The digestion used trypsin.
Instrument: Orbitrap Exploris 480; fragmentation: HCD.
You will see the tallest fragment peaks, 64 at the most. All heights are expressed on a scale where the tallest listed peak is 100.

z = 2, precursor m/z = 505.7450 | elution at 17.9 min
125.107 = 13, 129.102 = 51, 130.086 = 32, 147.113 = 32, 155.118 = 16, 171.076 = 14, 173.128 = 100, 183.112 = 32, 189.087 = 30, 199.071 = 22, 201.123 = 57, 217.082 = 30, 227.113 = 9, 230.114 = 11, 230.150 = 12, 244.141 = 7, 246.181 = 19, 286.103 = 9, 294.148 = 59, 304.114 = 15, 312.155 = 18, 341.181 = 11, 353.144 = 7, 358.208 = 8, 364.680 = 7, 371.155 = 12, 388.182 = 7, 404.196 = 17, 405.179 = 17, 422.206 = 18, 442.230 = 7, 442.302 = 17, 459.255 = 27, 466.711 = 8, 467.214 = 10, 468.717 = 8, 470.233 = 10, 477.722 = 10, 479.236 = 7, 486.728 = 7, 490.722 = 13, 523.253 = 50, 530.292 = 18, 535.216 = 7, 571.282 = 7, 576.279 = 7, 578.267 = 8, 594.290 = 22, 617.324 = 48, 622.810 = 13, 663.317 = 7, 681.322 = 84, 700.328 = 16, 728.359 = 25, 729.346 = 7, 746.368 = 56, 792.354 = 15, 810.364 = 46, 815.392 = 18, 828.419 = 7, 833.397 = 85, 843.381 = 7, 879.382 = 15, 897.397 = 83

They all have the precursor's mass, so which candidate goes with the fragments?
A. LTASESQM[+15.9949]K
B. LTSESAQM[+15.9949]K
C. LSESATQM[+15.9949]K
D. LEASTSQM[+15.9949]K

(C)

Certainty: 99%
Labelled peaks: 173.13: a2; 833.40: y8-CH4SO; 681.32: y6; 897.40: y8; 294.15: y2; 201.12: b2; 746.37: y7-CH4SO; 129.10: y1-H2O; 523.25: y4; 617.32: y6-CH4SO; 810.36: y7; 183.11: b2-H2O; 147.11: y1; 130.09: y1-NH3; 189.09: internal-SE-CO; 217.08: internal-SE; 459.26: y4-CH4SO; 199.07: internal-SE-H2O; 594.29: y5; 530.29: y5-CH4SO; 312.16: b3-H2O; 422.21: y3; 405.18: y3-NH3; 404.20: y3-H2O; 879.38: y8-H2O; 792.35: y7-H2O; 304.11: internal-SES; 230.15: y2-CH4SO; 230.11: internal-TQ; 286.10: internal-SES-H2O; 358.21: y3-CH4SO; 388.18: internal-SATQ; 663.32: y6-H2O; 576.28: y5-H2O
Probable second peptide in the scan: SRPETEKEDTVVK [z=3] - 244.14: b2; 246.18: y2; 470.23: b4; 571.28: b5; 700.33: b6; 828.42: b7